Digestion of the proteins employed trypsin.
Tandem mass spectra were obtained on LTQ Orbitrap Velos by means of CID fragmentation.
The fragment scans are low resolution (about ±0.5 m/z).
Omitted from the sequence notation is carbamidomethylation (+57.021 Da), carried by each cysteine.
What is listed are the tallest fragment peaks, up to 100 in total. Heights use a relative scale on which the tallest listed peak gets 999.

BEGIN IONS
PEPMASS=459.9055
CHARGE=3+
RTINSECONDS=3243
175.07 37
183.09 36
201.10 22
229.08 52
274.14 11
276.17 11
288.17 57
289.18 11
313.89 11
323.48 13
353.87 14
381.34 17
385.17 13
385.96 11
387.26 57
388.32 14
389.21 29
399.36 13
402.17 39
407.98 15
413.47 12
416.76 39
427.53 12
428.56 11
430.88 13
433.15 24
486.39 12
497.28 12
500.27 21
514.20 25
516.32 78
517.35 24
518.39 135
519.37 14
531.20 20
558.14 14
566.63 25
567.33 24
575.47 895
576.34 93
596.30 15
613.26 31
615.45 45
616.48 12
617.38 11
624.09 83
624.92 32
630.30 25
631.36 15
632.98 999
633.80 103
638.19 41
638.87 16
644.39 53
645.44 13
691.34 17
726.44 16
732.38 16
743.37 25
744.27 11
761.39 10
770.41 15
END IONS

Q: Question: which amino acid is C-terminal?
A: Lysine, written K.

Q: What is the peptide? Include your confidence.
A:
  LDNFRDVEIEK, probability 0.99

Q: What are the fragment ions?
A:
- y3, 389.21
- y9(2+), 575.47
- y10(2+), 632.98
- b2, 229.08
- y4-H2O, 500.27
- y10-H2O(2+), 624.09
- b6-H2O, 743.37
- a2, 201.10
- y4 or y8(2+), 518.39
- b6-H2O 13C, 744.27